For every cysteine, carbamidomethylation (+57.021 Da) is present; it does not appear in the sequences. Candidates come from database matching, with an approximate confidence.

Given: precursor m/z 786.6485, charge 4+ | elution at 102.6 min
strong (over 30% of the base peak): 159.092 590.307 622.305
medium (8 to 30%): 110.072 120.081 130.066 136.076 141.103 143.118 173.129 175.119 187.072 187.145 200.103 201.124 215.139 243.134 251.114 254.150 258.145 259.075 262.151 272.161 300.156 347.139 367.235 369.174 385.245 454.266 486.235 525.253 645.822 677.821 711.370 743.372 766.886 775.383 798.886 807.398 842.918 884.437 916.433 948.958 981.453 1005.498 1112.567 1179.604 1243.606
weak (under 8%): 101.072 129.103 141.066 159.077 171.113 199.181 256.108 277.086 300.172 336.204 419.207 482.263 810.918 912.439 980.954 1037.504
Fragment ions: 175.119 (y1); 419.207 (y3); 775.383 (y6); 912.439 (y7); 525.253 (y8++); 1243.606 (y10); 622.305 (y10++); 807.398 (y13++); 842.918 (y14++); 916.433 (y15++); 980.954 (y16++); 1037.504 (y17++); 187.072 (b2); 300.156 (b3); 486.235 (b4); 743.372 (b7); 1179.604 (y10-CH4SO); 590.307 (y10-CH4SO++); 677.821 (y11-H2O++); 798.886 (y13-NH3++); 810.918 (y14-CH4SO++); 884.437 (y15-CH4SO++); 948.958 (y16-CH4SO++); 1005.498 (y17-CH4SO++); 159.077 (a2); 272.161 (a3); 143.118 (internal LG-CO); 171.113 (internal LG); 173.129 (internal SL-CO); 187.145 (internal IT-CO); 200.103 (internal AQ); 201.124 (internal SL); 215.139 (internal IT); 243.134 (internal IE); 258.145 (internal SLG); 259.075 (internal EM[Oxidation]-H2O); 277.086 (internal EM[Oxidation]); 300.172 (internal IW); 347.139 (internal M[Oxidation]AQ); 385.245 (internal LGIT); 101.072 (immonium Q); 110.072 (immonium H); 159.092 (immonium W); 981.453 (y16++ isotope)
Match: ADIWSLGITLIEM[Oxidation]AQIEPPHHELNPM[Oxidation]R (very high)
PTMs: oxidation on M13 and oxidation on M26 | Precursor mass error: +2.2 ppm | Intensity explained: 76% | Protein match: Serine/threonine-protein kinase 10 (STK10, O94804) | Species: Homo sapiens | Observed mass: 3142.565 Da | Residues the ladder does not order: A1-D2, S5-G7, I8-L10, Q15-E17, E22-N24, P25-M26

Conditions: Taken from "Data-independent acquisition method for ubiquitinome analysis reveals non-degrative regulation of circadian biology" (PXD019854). Taxonomy: Homo sapiens. Experimental condition: strain: U2OS; material: cells; treatment: MG132 (proteasome inhibitor); dose: 10 µM; time: 4 h; medium: DMEM with 10% fetal bovine serum; extract: diGly (K-ε-GG) antibody enrichment; fraction: pool P1. Digested with trypsin. The instrument in this experiment was Q Exactive; ions were fragmented by HCD.